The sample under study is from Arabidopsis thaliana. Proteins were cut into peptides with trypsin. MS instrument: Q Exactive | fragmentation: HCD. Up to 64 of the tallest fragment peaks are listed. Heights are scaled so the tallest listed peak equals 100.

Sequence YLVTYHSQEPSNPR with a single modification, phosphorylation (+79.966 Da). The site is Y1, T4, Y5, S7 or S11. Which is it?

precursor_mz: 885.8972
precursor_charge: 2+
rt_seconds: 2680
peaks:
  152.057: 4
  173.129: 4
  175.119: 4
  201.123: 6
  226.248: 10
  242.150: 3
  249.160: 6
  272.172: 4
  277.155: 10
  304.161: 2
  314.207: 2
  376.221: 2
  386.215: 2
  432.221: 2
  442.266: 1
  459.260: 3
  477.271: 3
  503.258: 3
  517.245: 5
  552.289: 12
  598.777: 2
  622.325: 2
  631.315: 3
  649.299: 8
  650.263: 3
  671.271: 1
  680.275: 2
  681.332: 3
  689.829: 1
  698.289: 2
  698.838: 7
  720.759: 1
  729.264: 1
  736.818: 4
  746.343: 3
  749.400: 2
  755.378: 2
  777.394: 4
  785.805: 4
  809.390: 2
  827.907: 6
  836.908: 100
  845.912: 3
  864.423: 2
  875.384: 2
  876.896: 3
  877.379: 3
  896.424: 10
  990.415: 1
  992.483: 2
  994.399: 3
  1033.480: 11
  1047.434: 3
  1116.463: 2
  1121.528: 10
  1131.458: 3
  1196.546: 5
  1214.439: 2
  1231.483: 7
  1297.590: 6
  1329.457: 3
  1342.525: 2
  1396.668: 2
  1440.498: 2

Localization to S11 is in line with y5 at 650.263, b8 at 992.483 and b9 at 1121.528; localization to S7 is not. Fits S11, not Y5: b6 at 777.394, b9 at 1121.528 and y9 at 1131.458. On the basis of b6 at 777.394, b9 at 1121.528 and y9 at 1131.458, the site that fits is S11, not T4. The site is S11: YLVTYHSQEPS(ph)NPR.

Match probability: 99%
Matched peaks:
173.129,internal-VT-CO
175.119,y1
201.123,internal-VT
249.160,a2
272.172,y2
277.155,b2
314.207,internal-LVT
376.221,b3
386.215,y3
459.260,b4-H2O
477.271,b4
517.245,y9-H3PO4^2
552.289,y5-H3PO4
598.777,y10-H3PO4^2
622.325,b5-H2O
649.299,y11-H3PO4^2
650.263,y5
681.332,y6-H3PO4
698.289,y11^2
698.838,y12-H3PO4^2
749.400,a6
755.378,y13-H3PO4^2
777.394,b6
809.390,y7-H3PO4
836.908,precursor-H3PO4^2
864.423,b7
876.896,precursor-H2O^2
877.379,precursor-NH3^2
896.424,y8-H3PO4
992.483,b8
994.399,y8
1033.480,y9-H3PO4
1121.528,b9
1131.458,y9
1196.546,y10-H3PO4
1297.590,y11-H3PO4
1396.668,y12-H3PO4